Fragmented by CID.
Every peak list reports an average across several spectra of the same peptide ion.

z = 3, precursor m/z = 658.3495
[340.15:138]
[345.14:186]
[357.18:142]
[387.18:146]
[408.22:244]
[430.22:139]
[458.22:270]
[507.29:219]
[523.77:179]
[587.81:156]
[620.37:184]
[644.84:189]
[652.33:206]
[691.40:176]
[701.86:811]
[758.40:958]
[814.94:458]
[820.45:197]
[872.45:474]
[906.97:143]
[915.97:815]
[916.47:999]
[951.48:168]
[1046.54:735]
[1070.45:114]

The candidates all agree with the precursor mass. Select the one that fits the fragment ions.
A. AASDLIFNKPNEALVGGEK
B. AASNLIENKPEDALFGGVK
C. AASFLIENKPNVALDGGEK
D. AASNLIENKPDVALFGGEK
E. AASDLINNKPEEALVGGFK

Best fit: E
The matched b and y ions number 10 for A, 6 for B, 3 for C, 4 for D and 17 for E.

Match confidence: 0.99
Identified fragments: 408.22 -> y4; 507.29 -> y5; 620.37 -> y6; 691.40 -> y7; 820.45 -> y8; 1046.54 -> y10; 523.77 -> y10++; 587.81 -> y11++; 644.84 -> y12++; 701.86 -> y13++; 758.40 -> y14++; 814.94 -> y15++; 872.45 -> y16++; 915.97 -> y17++; 951.48 -> y18++; 345.14 -> b4; 458.22 -> b5; 906.97 -> y17-H2O++; 430.22 -> a5; 652.33 -> precursor-H2O+++; 357.18 -> internal NNK; 387.18 -> internal ASDL; 916.47 -> y17++ iso1